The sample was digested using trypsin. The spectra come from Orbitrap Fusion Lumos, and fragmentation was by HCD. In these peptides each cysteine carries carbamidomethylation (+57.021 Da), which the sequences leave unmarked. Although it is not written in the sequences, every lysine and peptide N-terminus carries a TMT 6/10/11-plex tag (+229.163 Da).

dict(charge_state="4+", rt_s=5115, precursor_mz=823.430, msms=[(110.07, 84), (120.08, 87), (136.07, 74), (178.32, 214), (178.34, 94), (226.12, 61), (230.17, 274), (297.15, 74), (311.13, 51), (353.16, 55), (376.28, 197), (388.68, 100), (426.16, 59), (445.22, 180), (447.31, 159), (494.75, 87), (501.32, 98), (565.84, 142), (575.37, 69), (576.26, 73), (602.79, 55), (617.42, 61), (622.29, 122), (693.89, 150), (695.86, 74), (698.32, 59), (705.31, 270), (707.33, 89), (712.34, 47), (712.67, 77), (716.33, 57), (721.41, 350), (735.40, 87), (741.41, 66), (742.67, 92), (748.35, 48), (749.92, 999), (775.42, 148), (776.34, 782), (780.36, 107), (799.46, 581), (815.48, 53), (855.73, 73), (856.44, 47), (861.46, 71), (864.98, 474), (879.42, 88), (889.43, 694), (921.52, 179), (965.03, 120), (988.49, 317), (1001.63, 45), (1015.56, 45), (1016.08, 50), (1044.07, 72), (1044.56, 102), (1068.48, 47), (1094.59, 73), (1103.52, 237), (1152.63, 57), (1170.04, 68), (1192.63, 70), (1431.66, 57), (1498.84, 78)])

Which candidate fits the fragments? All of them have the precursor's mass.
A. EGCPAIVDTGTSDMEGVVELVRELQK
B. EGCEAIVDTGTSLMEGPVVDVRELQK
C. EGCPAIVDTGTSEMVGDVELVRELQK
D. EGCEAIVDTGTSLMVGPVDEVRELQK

Option D. Matched fragment ions of the b and y series: 5 for A, 17 for B, 5 for C and 21 for D.

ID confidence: very high
Annotation: 230.17 -> tag ion, 376.28 -> y1, 501.32 -> y6++, 565.84 -> y7++, 576.26 -> b3, 617.42 -> y3, 705.31 -> b4, 721.41 -> y10++, 741.41 -> y11-NH3++, 748.35 -> a5, 749.92 -> y11++, 776.34 -> b5, 799.46 -> y12++, 864.98 -> y13++, 889.43 -> b6, 921.52 -> y14++, 965.03 -> y15++, 988.49 -> b7, 1001.63 -> y6, 1015.56 -> y16++, 1044.07 -> y17++, 1044.56 -> y17++ iso1, 1094.59 -> y18++, 1103.52 -> b8, 1192.63 -> y20-H2O++, 1431.66 -> b12-H2O, 1498.84 -> y11